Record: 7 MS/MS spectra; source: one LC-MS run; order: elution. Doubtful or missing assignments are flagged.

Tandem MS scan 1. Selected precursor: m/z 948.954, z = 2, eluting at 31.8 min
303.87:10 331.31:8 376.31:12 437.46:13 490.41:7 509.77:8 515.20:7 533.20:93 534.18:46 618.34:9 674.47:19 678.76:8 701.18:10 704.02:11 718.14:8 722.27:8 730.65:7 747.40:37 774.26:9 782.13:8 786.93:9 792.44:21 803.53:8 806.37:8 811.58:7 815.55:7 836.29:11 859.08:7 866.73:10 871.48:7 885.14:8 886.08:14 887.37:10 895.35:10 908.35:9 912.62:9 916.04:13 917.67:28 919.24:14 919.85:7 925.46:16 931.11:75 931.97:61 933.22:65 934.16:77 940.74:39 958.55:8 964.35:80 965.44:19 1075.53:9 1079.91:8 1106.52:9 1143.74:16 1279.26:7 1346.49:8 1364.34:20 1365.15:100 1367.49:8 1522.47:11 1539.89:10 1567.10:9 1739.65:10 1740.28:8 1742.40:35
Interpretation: [+229.1629]-TSDMQGDGEEQNK[+229.1629]
Est. probability: 0.99
Alternative assignments: none
Modified residues: a TMT 6/10/11-plex tag on the N-terminus and a TMT 6/10/11-plex tag on K13
Theoretical neutral mass: 1895.8937 Da
Share of listed intensity explained: 35%
Cleavages seen: 8 of 12
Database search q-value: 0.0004
Explained peaks: y1 376.31; y2 490.41; y3 618.34; y4 747.40; y6 933.22; y10 1364.34; b1 331.31; b3 533.20; b5 792.44; b7 964.35; b10 1279.26; y10-H2O 1346.49; b3-H2O 515.20; b5-H2O 774.26; precursor-NH3^2 940.74; b7 M+1 965.44

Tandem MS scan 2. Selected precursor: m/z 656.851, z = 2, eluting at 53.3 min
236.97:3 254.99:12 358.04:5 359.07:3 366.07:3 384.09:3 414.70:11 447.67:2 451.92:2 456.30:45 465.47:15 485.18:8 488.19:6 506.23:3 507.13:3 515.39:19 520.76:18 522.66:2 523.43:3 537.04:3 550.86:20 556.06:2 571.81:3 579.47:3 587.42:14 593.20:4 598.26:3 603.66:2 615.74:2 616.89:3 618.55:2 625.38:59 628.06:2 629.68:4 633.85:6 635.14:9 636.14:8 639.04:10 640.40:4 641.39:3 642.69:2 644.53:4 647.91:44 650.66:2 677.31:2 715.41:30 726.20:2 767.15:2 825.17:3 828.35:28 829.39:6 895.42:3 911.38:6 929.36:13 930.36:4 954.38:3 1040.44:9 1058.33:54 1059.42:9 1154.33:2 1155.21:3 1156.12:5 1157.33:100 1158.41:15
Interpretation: [+229.1629]-EEVQITEVH
Est. probability: 0.99
Alternative assignments: none
Modified residues: a TMT 6/10/11-plex tag on the N-terminus
Theoretical neutral mass: 1311.6873 Da
Share of listed intensity explained: 55%
Cleavages seen: 8 of 8
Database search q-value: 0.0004
Explained peaks: y2 254.99; y3 384.09; y4 485.18; y5 598.26; y6 726.20; y8 954.38; b2 488.19; b3 587.42; b4 715.41; b5 828.35; b6 929.36; b7 1058.33; b8 1157.33; y2-H2O 236.97; y3-H2O 366.07; b6-H2O 911.38; b7-H2O 1040.44; precursor-H2O^2 647.91; b5 M+1 829.39; b6 M+1 930.36; b7 M+1 1059.42; b8 M+1 1158.41

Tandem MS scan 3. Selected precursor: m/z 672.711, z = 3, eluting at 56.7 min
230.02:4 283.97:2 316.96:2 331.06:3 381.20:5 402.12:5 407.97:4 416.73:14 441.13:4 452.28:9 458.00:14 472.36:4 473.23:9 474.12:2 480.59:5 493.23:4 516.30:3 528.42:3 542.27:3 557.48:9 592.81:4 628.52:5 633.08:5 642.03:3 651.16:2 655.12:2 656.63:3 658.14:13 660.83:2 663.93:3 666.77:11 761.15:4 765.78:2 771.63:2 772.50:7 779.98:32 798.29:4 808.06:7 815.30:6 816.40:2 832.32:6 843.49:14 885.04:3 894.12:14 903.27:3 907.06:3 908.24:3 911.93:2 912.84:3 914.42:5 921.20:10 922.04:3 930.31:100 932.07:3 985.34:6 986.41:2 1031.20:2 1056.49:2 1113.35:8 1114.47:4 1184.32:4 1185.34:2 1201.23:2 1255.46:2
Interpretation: [+229.1629]-TAAC[+57.0215]QAAGAAVK[+229.1629]PWR
Est. probability: 0.99
Alternative assignments: none
Modified residues: a TMT 6/10/11-plex tag on the N-terminus, carbamidomethylation on C4 and a TMT 6/10/11-plex tag on K12
Theoretical neutral mass: 2015.1140 Da
Share of listed intensity explained: 48%
Cleavages seen: 13 of 14
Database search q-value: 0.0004
Explained peaks: y3 458.00; y4 815.30; y5 914.42; y6 985.34; y7 1056.49; y8 1113.35; y8^2 557.48; y10 1255.46; y12^2 772.50; y14^2 843.49; b1 331.06; b2 402.12; b3 473.23; b4 633.08; b5 761.15; b6 832.32; b6^2 416.73; b7 903.27; b7^2 452.28; b8^2 480.59; b9 1031.20; b9^2 516.30; b12^2 779.98; b14^2 921.20; y4-NH3 798.29; precursor-H2O^3 666.77; b3 M+1 474.12; y4 M+1 816.40; y6 M+1 986.41; y8 M+1 1114.47

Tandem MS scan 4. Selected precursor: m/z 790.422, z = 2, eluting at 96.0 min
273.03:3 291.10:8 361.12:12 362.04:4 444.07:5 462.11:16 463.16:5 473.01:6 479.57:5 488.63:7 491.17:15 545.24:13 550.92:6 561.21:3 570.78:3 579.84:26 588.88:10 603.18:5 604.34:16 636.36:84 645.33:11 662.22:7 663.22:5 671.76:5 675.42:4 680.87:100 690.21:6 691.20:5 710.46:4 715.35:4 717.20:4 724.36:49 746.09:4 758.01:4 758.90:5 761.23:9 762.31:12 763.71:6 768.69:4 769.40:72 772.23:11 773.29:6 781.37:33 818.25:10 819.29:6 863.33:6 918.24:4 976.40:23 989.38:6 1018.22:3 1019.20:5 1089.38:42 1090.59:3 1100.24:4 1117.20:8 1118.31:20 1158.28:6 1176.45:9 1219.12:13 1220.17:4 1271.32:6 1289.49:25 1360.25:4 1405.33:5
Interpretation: [+229.1629]-QDTTSTIISIASN
Est. probability: 0.99
Alternative assignments: none
Modified residues: a TMT 6/10/11-plex tag on the N-terminus
Theoretical neutral mass: 1578.8304 Da
Share of listed intensity explained: 27%
Cleavages seen: 7 of 12
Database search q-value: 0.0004
Explained peaks: y3 291.10; y5 491.17; y6 604.34; y7 717.20; y8 818.25; b4 675.42; b5 762.31; b6 863.33; b7 976.40; b8 1089.38; b9 1176.45; b10 1289.49; y3-H2O 273.03; y10-NH3 989.38; precursor-H2O^2 781.37; y8 M+1 819.29

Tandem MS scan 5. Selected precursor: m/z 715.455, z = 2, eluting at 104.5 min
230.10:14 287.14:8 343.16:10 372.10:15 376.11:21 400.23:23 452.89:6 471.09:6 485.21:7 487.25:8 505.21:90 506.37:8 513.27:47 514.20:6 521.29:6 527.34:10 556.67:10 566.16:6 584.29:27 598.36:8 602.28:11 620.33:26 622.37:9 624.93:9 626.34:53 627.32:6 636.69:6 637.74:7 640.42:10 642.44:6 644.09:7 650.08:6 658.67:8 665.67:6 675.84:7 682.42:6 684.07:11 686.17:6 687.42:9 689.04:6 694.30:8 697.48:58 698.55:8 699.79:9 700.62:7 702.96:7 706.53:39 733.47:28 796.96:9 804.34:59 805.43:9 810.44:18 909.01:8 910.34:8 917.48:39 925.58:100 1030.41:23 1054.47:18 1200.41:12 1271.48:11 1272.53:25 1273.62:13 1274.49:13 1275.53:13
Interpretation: [+229.1629]-GLLIALDEK[+229.1629]
Est. probability: 0.99
Alternative assignments: none
Modified residues: a TMT 6/10/11-plex tag on the N-terminus and a TMT 6/10/11-plex tag on K9
Theoretical neutral mass: 1428.8958 Da
Share of listed intensity explained: 67%
Cleavages seen: 8 of 8
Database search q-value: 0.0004
Explained peaks: y1 376.11; y2 505.21; y3 620.33; y4 733.47; y5 804.34; y6 917.48; y7 1030.41; b1 287.14; b2 400.23; b3 513.27; b4 626.34; b5 697.48; b6 810.44; b7 925.58; b8 1054.47; y2-H2O 487.25; y3-H2O 602.28; a2 372.10; a3 485.21; a4 598.36; precursor-H2O^2 706.53; y2 M+1 506.37; b3 M+1 514.20; b4 M+1 627.32; b5 M+1 698.55; y5 M+1 805.43

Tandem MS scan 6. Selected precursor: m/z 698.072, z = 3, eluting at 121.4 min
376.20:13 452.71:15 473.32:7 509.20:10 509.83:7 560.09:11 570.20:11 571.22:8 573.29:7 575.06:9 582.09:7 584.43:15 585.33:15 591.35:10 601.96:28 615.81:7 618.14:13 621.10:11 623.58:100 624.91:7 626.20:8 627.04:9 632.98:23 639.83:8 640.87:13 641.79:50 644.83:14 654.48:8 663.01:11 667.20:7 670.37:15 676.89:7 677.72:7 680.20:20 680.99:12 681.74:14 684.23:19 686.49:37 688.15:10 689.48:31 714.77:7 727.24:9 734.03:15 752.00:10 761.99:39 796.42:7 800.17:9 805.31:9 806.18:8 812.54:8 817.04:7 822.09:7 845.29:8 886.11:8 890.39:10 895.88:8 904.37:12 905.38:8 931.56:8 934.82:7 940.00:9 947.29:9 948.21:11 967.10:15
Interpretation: [+229.1629]-IVYAEVLQGYTPIIGAR
Est. probability: 0.80
Alternative assignments: none
Explained peaks: y6 626.20; y8 890.39; b8^2 573.29; b9^2 601.96; b11^2 734.03; y15-H2O^2 817.04

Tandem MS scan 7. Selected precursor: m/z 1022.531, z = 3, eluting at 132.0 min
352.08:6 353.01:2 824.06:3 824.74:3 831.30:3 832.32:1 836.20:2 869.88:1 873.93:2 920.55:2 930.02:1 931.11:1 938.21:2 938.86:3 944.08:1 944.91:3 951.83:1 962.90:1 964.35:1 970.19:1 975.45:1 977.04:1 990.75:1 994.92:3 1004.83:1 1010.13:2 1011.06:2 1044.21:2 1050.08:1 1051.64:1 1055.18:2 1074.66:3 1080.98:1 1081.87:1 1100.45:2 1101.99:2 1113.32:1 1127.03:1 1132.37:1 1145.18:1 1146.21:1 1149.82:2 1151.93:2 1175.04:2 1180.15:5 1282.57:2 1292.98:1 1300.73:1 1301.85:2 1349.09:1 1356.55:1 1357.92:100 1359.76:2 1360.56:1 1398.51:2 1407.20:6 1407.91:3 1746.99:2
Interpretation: [+229.1629]-TNLSSVSDC[+57.0215]VQQVVELLQEQNIVPH
Est. probability: 0.90
Alternative assignments: none
Modified residues: a TMT 6/10/11-plex tag on the N-terminus and carbamidomethylation on C9
Theoretical neutral mass: 3064.5702 Da
Share of listed intensity explained: 66%
Cleavages seen: 9 of 24
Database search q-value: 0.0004
Explained peaks: y3 352.08; y18^2 1074.66; b6 831.30; b13^2 824.74; b14^2 873.93; b15^2 938.86; b16^2 994.92; b19^2 1180.15; b22^2 1357.92; b23^2 1407.20; y3 M+1 353.01; b6 M+1 832.32

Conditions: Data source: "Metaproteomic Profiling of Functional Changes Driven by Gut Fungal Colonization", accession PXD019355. Sample source (organism): Mus musculus. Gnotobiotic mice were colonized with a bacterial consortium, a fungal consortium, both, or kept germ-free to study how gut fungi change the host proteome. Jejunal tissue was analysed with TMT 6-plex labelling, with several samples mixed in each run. Sample details: material: jejunal tissue. Cleavage enzyme: trypsin. Instrument and fragmentation method: Orbitrap Fusion Lumos, CID. MS2 resolution: low (0.5 m/z tolerance).